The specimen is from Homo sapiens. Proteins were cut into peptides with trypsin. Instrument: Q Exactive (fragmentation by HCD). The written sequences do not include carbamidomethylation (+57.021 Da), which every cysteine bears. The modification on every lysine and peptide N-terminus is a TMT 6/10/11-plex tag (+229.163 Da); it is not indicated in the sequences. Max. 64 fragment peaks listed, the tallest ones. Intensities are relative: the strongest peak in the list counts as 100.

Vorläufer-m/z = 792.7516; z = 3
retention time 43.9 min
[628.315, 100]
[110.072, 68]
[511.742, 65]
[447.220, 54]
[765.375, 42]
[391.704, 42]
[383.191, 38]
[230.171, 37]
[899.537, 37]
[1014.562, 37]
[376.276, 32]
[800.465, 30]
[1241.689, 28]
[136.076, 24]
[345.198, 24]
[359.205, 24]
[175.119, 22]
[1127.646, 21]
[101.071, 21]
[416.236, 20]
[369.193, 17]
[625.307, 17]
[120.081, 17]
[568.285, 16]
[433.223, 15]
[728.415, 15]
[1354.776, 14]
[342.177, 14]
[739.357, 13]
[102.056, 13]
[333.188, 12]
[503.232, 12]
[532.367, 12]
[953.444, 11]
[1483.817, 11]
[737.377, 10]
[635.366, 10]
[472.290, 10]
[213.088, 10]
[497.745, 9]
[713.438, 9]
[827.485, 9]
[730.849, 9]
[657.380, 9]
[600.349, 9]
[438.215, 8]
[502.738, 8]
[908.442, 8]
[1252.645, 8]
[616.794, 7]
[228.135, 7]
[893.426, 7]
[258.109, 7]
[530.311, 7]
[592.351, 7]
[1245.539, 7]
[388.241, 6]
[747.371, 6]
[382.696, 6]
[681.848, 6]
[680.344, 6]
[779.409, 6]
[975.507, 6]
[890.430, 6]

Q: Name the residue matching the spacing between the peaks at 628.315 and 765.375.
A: Gap 137.060: histidine (H), residue mass 137.059.

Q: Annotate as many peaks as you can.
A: 175.12 = y1, 359.21 = y3, 472.29 = y4, 600.35 = y5, 713.44 = y6, 800.47 = y7, 899.54 = y8, 1014.56 = y9, 1127.65 = y10, 1241.69 = y11, 1354.78 = y12, 1483.82 = y13, 345.20 = b1, 416.24 = b2, 628.32 = b4, 765.38 = b5, 383.19 = b5 2+, 447.22 = b6 2+, 511.74 = b7 2+, 568.29 = b8 2+, 625.31 = b9 2+, 681.85 = b10 2+, 739.36 = b11 2+, 342.18 = y3-NH3, 228.14 = y4-NH3 2+, 747.37 = b5-H2O, 438.22 = b6-H2O 2+, 502.74 = b7-H2O 2+, 503.23 = b7-NH3 2+, 616.79 = b9-NH3 2+, 730.85 = b11-NH3 2+, 388.24 = a2, 737.38 = a5, 213.09 = PD internal, 258.11 = QE internal, 101.07 = imm Q, 102.06 = imm E, 110.07 = imm H, 230.17 = whole tag

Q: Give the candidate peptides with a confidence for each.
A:
1. DAPDHQELNLDVSLQLPSR - 0.99

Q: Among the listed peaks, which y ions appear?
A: y1, y3, y4, y5, y6, y7, y8, y9, y10, y11, y12 and y13.